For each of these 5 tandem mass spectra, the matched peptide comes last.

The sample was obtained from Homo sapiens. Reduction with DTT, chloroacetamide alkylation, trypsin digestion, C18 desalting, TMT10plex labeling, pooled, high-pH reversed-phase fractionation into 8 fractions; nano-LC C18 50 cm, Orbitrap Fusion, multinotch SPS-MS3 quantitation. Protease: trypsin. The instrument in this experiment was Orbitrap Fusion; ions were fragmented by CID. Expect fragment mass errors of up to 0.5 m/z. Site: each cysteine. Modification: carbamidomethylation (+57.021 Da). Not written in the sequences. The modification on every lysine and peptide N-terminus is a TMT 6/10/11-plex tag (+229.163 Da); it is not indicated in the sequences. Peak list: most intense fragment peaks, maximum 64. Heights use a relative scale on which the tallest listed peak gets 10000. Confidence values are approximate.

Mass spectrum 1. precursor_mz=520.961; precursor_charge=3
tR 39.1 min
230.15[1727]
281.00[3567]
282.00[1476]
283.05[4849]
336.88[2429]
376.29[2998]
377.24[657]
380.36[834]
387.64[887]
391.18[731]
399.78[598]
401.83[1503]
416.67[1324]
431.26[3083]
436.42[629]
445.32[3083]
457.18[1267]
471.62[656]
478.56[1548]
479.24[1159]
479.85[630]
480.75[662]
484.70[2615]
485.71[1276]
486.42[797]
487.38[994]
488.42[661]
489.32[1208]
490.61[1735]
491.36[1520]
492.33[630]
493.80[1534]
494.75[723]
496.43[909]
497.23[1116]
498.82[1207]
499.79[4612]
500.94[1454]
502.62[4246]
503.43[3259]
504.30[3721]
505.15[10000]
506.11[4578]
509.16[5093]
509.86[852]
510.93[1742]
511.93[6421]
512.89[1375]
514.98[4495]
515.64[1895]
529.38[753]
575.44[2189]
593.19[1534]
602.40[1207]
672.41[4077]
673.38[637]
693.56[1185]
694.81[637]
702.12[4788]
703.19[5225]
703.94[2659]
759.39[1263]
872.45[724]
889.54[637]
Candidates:
* RAQGCSPAQK: 99%
Fragment matches:
230.15[1727] <n/a>
281.00[3567] <n/a>
282.00[1476] <n/a>
283.05[4849] <n/a>
336.88[2429] <y4++>
376.29[2998] <y1>
377.24[657] <y1 13C>
380.36[834] <y5++>
387.64[887] <n/a>
391.18[731] <n/a>
399.78[598] <n/a>
401.83[1503] <b5++>
416.67[1324] <n/a>
431.26[3083] <n/a>
436.42[629] <b6-H2O++>
445.32[3083] <b6++>
457.18[1267] <b2>
471.62[656] <n/a>
478.56[1548] <n/a>
479.24[1159] <n/a>
479.85[630] <y7-H2O++>
480.75[662] <n/a>
484.70[2615] <n/a>
485.71[1276] <n/a>
486.42[797] <y2-H2O>
487.38[994] <y2-NH3>
488.42[661] <n/a>
489.32[1208] <n/a>
490.61[1735] <n/a>
491.36[1520] <n/a>
492.33[630] <n/a>
493.80[1534] <b7++>
494.75[723] <n/a>
496.43[909] <n/a>
497.23[1116] <n/a>
498.82[1207] <n/a>
499.79[4612] <n/a>
500.94[1454] <n/a>
502.62[4246] <n/a>
503.43[3259] <n/a>
504.30[3721] <y2>
505.15[10000] <n/a>
506.11[4578] <n/a>
509.16[5093] <n/a>
509.86[852] <n/a>
510.93[1742] <n/a>
511.93[6421] <n/a>
512.89[1375] <n/a>
514.98[4495] <precursor-H2O+++>
515.64[1895] <n/a>
529.38[753] <b8++>
575.44[2189] <y3>
593.19[1534] <b9++>
602.40[1207] <n/a>
672.41[4077] <y4>
673.38[637] <y4 13C>
693.56[1185] <n/a>
694.81[637] <n/a>
702.12[4788] <n/a>
703.19[5225] <n/a>
703.94[2659] <n/a>
759.39[1263] <y5>
872.45[724] <b6-NH3>
889.54[637] <b6>

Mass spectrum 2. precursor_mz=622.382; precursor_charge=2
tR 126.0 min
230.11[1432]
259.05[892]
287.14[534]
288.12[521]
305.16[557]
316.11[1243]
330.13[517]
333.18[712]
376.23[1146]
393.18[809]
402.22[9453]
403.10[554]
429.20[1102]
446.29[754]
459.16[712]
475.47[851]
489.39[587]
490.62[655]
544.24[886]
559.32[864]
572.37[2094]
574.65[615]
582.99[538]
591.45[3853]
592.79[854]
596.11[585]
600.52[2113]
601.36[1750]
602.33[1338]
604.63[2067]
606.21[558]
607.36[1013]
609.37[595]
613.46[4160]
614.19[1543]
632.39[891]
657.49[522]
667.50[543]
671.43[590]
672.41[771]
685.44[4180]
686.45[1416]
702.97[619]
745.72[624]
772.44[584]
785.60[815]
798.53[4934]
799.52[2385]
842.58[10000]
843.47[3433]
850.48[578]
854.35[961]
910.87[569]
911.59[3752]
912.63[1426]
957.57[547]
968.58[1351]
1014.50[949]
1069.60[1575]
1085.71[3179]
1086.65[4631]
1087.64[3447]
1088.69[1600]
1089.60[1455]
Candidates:
* GDGLLLLGTR: 99%
Fragment matches:
230.11[1432] <n/a>
259.05[892] <n/a>
287.14[534] <b1>
288.12[521] <n/a>
305.16[557] <n/a>
316.11[1243] <y3-NH3>
330.13[517] <n/a>
333.18[712] <y3>
376.23[1146] <n/a>
393.18[809] <n/a>
402.22[9453] <b2>
403.10[554] <b2 13C>
429.20[1102] <y4-NH3>
446.29[754] <y4>
459.16[712] <b3>
475.47[851] <n/a>
489.39[587] <n/a>
490.62[655] <n/a>
544.24[886] <n/a>
559.32[864] <y5>
572.37[2094] <b4>
574.65[615] <n/a>
582.99[538] <n/a>
591.45[3853] <n/a>
592.79[854] <n/a>
596.11[585] <n/a>
600.52[2113] <n/a>
601.36[1750] <n/a>
602.33[1338] <n/a>
604.63[2067] <n/a>
606.21[558] <n/a>
607.36[1013] <n/a>
609.37[595] <n/a>
613.46[4160] <precursor-H2O++>
614.19[1543] <n/a>
632.39[891] <n/a>
657.49[522] <a5>
667.50[543] <b5-H2O>
671.43[590] <n/a>
672.41[771] <y6>
685.44[4180] <b5>
686.45[1416] <b5 13C>
702.97[619] <n/a>
745.72[624] <n/a>
772.44[584] <n/a>
785.60[815] <y7>
798.53[4934] <b6>
799.52[2385] <b6 13C>
842.58[10000] <y8>
843.47[3433] <y8 13C>
850.48[578] <n/a>
854.35[961] <n/a>
910.87[569] <n/a>
911.59[3752] <b7>
912.63[1426] <b7 13C>
957.57[547] <y9>
968.58[1351] <b8>
1014.50[949] <n/a>
1069.60[1575] <b9>
1085.71[3179] <n/a>
1086.65[4631] <n/a>
1087.64[3447] <n/a>
1088.69[1600] <n/a>
1089.60[1455] <n/a>

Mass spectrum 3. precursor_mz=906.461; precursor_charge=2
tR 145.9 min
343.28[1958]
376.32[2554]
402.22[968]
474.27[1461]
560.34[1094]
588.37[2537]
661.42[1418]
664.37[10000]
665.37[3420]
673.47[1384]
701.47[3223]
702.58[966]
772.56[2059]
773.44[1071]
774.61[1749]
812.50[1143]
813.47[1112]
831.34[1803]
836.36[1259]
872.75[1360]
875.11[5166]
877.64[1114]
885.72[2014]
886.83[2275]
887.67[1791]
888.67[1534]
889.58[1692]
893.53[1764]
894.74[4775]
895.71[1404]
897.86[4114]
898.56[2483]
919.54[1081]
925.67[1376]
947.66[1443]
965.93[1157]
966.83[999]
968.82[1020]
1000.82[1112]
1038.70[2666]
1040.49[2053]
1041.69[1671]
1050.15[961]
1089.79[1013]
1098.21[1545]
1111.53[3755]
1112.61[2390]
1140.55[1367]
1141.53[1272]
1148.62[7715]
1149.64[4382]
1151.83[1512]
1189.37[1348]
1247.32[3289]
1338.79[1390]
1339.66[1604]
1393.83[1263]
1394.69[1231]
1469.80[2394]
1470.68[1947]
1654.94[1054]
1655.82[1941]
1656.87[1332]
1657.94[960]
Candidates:
* LMNIAFNDMNPFR: 99%
Fragment matches:
343.28[1958] <b1>
376.32[2554] <n/a>
402.22[968] <y3-NH3>
474.27[1461] <b2>
560.34[1094] <a3>
588.37[2537] <b3>
661.42[1418] <n/a>
664.37[10000] <y5>
665.37[3420] <y5 13C>
673.47[1384] <a4>
701.47[3223] <b4>
702.58[966] <b4 13C>
772.56[2059] <b5>
773.44[1071] <b5 13C>
774.61[1749] <n/a>
812.50[1143] <n/a>
813.47[1112] <n/a>
831.34[1803] <n/a>
836.36[1259] <n/a>
872.75[1360] <n/a>
875.11[5166] <n/a>
877.64[1114] <n/a>
885.72[2014] <n/a>
886.83[2275] <n/a>
887.67[1791] <n/a>
888.67[1534] <n/a>
889.58[1692] <n/a>
893.53[1764] <y7>
894.74[4775] <n/a>
895.71[1404] <n/a>
897.86[4114] <precursor-H2O++>
898.56[2483] <n/a>
919.54[1081] <b6>
925.67[1376] <n/a>
947.66[1443] <n/a>
965.93[1157] <n/a>
966.83[999] <n/a>
968.82[1020] <n/a>
1000.82[1112] <n/a>
1038.70[2666] <n/a>
1040.49[2053] <y8>
1041.69[1671] <y8 13C>
1050.15[961] <n/a>
1089.79[1013] <n/a>
1098.21[1545] <n/a>
1111.53[3755] <y9>
1112.61[2390] <y9 13C>
1140.55[1367] <n/a>
1141.53[1272] <n/a>
1148.62[7715] <b8>
1149.64[4382] <b8 13C>
1151.83[1512] <n/a>
1189.37[1348] <n/a>
1247.32[3289] <n/a>
1338.79[1390] <y11>
1339.66[1604] <n/a>
1393.83[1263] <b10>
1394.69[1231] <b10 13C>
1469.80[2394] <y12>
1470.68[1947] <y12 13C>
1654.94[1054] <n/a>
1655.82[1941] <n/a>
1656.87[1332] <n/a>
1657.94[960] <n/a>

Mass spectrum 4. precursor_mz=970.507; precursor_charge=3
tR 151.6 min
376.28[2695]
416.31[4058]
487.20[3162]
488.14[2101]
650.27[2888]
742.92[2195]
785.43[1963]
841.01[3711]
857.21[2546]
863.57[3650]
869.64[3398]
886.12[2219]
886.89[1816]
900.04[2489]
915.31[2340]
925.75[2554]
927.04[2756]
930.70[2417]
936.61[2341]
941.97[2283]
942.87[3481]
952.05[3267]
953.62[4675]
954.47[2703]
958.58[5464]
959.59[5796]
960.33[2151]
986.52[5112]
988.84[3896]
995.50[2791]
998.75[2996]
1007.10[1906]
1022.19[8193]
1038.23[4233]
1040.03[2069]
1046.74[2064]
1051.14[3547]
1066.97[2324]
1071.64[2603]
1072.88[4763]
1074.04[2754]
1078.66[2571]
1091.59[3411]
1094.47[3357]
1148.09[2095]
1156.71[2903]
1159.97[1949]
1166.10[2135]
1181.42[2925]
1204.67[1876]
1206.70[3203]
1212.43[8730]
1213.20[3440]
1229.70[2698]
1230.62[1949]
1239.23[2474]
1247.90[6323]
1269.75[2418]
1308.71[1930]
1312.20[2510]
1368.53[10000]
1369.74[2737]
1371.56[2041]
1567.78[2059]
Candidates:
* YCM(ox)QLSQIQGLIGSVEEQLAQLR: 90%
Fragment matches:
376.28[2695] <n/a>
416.31[4058] <y3>
487.20[3162] <y4>
488.14[2101] <n/a>
650.27[2888] <n/a>
742.92[2195] <n/a>
785.43[1963] <n/a>
841.01[3711] <b12++>
857.21[2546] <n/a>
863.57[3650] <n/a>
869.64[3398] <b13++>
886.12[2219] <n/a>
886.89[1816] <n/a>
900.04[2489] <n/a>
915.31[2340] <n/a>
925.75[2554] <n/a>
927.04[2756] <n/a>
930.70[2417] <n/a>
936.61[2341] <n/a>
941.97[2283] <y17++>
942.87[3481] <n/a>
952.05[3267] <n/a>
953.62[4675] <b15-H2O++>
954.47[2703] <n/a>
958.58[5464] <n/a>
959.59[5796] <n/a>
960.33[2151] <n/a>
986.52[5112] <y8>
988.84[3896] <n/a>
995.50[2791] <n/a>
998.75[2996] <n/a>
1007.10[1906] <n/a>
1022.19[8193] <n/a>
1038.23[4233] <n/a>
1040.03[2069] <n/a>
1046.74[2064] <n/a>
1051.14[3547] <n/a>
1066.97[2324] <n/a>
1071.64[2603] <n/a>
1072.88[4763] <n/a>
1074.04[2754] <n/a>
1078.66[2571] <n/a>
1091.59[3411] <b17++>
1094.47[3357] <n/a>
1148.09[2095] <n/a>
1156.71[2903] <b7>
1159.97[1949] <n/a>
1166.10[2135] <n/a>
1181.42[2925] <n/a>
1204.67[1876] <n/a>
1206.70[3203] <n/a>
1212.43[8730] <b19++>
1213.20[3440] <n/a>
1229.70[2698] <y11>
1230.62[1949] <y11 13C>
1239.23[2474] <n/a>
1247.90[6323] <b20++>
1269.75[2418] <b8>
1308.71[1930] <n/a>
1312.20[2510] <n/a>
1368.53[10000] <b22++>
1369.74[2737] <n/a>
1371.56[2041] <n/a>
1567.78[2059] <b11>

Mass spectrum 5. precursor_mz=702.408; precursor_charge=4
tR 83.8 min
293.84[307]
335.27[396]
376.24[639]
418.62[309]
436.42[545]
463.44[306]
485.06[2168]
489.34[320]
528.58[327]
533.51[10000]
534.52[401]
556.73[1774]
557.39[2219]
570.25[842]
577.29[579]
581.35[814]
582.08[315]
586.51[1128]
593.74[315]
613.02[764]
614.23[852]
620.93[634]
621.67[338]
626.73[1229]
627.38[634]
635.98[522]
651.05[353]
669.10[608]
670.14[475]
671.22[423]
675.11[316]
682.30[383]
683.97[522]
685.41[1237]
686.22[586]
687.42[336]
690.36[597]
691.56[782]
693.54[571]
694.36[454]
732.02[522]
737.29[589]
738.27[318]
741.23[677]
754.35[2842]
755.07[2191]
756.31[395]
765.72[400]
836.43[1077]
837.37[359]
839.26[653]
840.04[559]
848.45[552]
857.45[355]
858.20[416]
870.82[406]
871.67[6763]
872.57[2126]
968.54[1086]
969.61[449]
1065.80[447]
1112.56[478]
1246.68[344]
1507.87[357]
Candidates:
* EKSPPDQPAVPHPPPSTPIK: 99%
Fragment matches:
293.84[307] <y3++>
335.27[396] <n/a>
376.24[639] <y1>
418.62[309] <n/a>
436.42[545] <y6++>
463.44[306] <n/a>
485.06[2168] <n/a>
489.34[320] <y2>
528.58[327] <n/a>
533.51[10000] <y8++>
534.52[401] <n/a>
556.73[1774] <b6++>
557.39[2219] <n/a>
570.25[842] <n/a>
577.29[579] <n/a>
581.35[814] <b12+++>
582.08[315] <n/a>
586.51[1128] <y3>
593.74[315] <n/a>
613.02[764] <n/a>
614.23[852] <n/a>
620.93[634] <b7++>
621.67[338] <n/a>
626.73[1229] <n/a>
627.38[634] <n/a>
635.98[522] <n/a>
651.05[353] <n/a>
669.10[608] <n/a>
670.14[475] <n/a>
671.22[423] <n/a>
675.11[316] <n/a>
682.30[383] <n/a>
683.97[522] <n/a>
685.41[1237] <n/a>
686.22[586] <n/a>
687.42[336] <n/a>
690.36[597] <n/a>
691.56[782] <n/a>
693.54[571] <n/a>
694.36[454] <n/a>
732.02[522] <n/a>
737.29[589] <n/a>
738.27[318] <n/a>
741.23[677] <n/a>
754.35[2842] <b10++>
755.07[2191] <n/a>
756.31[395] <n/a>
765.72[400] <n/a>
836.43[1077] <n/a>
837.37[359] <n/a>
839.26[653] <n/a>
840.04[559] <n/a>
848.45[552] <n/a>
857.45[355] <n/a>
858.20[416] <n/a>
870.82[406] <n/a>
871.67[6763] <y6 or b12++>
872.57[2126] <n/a>
968.54[1086] <y7 or b14++>
969.61[449] <n/a>
1065.80[447] <y8>
1112.56[478] <b6>
1246.68[344] <n/a>
1507.87[357] <b10>